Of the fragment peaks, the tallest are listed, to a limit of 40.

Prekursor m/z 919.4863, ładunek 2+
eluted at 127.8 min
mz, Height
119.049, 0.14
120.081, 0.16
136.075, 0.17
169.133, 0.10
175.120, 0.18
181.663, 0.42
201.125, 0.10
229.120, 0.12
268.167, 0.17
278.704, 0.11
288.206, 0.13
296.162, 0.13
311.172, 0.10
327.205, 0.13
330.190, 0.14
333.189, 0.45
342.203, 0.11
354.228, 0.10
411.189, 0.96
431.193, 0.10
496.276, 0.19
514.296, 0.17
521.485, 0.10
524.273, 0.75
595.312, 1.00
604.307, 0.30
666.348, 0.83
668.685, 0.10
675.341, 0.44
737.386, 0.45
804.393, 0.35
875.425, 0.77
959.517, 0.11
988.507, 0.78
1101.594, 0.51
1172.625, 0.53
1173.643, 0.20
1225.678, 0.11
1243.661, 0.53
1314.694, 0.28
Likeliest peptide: (pyro)-QAIDLAAALLAEAGVDSAR (firm, 99%)
Elemental formula: C79H132N22O28; Monoisotopic mass: 1836.9581 Da; Error: -0.1 ppm; Matched intensity: 81%; Cleavages seen: 13 of 18; Protein: Release factor glutamine methyltransferase (prmC, P9WHV3)
Peak labels:
y1: 175.120
y3: 333.189
y6: 604.307
y7: 675.341
y8: 804.393
y9: 875.425
y10: 988.507
y11: 1101.594
y12: 1172.625
y13: 1243.661
y14: 1314.694
b3: 296.162
b4: 411.189
b5: 524.273
b6: 595.312
b7: 666.348
b8: 737.386
y4-NH3: 431.193
a3: 268.167
a5: 496.276
ID-CO internal: 201.125
ID internal: 229.120
LAAA internal: 327.205
IDL internal: 342.203

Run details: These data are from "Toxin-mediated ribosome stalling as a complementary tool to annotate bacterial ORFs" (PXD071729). Species sampled: Mycobacterium tuberculosis H37Rv. The proteins underwent trypsin digestion. The mass spectrometer used for acquisition was Orbitrap Eclipse.